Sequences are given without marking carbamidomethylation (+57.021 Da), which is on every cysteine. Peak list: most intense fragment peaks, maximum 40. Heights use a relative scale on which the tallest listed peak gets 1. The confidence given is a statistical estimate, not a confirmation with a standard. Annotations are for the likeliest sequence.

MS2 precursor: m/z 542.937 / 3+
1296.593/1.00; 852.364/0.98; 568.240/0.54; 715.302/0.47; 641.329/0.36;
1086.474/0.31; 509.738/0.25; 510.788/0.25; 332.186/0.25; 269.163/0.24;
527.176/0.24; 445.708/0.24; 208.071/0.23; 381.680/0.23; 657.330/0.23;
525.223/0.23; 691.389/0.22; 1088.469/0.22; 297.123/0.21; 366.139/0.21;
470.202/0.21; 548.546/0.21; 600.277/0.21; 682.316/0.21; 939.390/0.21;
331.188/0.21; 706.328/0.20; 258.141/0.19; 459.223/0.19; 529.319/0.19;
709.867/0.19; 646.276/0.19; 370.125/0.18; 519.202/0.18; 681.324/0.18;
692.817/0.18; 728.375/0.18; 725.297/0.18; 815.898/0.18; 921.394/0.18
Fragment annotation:
  470.202 y8++
  568.240 y5+
  600.277 y10++
  715.302 y6+
  852.364 y7+
  921.394 y8-H2O+
  939.390 y8+
  1086.474 y9+
  1296.593 y11+
Putative peptide: TKTPIFSHFSSSCK [almost certain, 99%]
Monoisotopic mass: 1625.7872 Da; Explained intensity: 38%; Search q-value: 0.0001; Observed mass: 1625.789 Da; Stretches of unproven order: T1-T3, S10-K14

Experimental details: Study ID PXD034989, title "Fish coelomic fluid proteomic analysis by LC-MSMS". Digestion: trypsin. The instrument used was timsTOF Pro.